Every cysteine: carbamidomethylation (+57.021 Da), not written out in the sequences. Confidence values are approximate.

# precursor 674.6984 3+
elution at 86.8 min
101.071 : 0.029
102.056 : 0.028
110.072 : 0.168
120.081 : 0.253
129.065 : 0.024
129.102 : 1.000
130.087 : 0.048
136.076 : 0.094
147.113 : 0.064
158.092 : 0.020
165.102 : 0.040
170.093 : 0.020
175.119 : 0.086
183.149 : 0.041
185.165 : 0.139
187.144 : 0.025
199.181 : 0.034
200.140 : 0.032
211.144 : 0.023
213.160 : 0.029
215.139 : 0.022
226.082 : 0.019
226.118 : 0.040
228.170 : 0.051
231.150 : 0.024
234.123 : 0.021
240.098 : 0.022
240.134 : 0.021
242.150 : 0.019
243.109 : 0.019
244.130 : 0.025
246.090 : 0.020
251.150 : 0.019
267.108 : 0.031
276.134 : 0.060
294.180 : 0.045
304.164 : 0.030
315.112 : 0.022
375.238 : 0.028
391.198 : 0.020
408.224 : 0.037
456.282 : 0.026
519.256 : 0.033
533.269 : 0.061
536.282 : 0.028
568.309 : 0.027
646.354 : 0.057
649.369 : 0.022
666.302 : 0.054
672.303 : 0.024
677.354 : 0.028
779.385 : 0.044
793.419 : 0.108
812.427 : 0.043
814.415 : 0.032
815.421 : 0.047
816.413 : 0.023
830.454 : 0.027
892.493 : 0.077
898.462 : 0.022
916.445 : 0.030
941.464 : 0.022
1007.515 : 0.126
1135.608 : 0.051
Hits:
  VKFQAKLEHEYIQNFK	99%
PTMs: none | Elemental formula: C95H144N24O25 | Calculated mass: 2021.0734 Da | Matched intensity: 55% | Bond coverage: 9 of 15 | Protein's organism: Homo sapiens | Precursor neutral mass: 2021.073 Da | Order taken from the database: V1-K2, Q4-H9
Explained peaks:
- 129.102: y1-H2O+
- 120.081: F immonium
- 110.072: H immonium
- 136.076: Y immonium
- 147.113: y1+
- 228.170: b2+
- 130.087: y1-NH3+
- 815.421: y13-H2O++
- 294.180: y2+
- 812.427: y6+
- 408.224: y3+
- 519.256: y4-NH3+
- 101.071: Q immonium
- 536.282: y4+
- 102.056: E immonium
- 375.238: b3+
- 211.144: b2-NH3+
- 941.464: y7+
- 649.369: y5+
- 391.198: y3-NH3+

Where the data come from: Sample: Homo sapiens. Conditions of this sample: material: peripheral blood mononuclear cells; treatment: inflammatory stimulation; extract: cytoplasmic protein fraction; method: Q Exactive, shotgun LC-MS/MS. Proteins were cut into peptides with trypsin. Fragment ions were generated by HCD.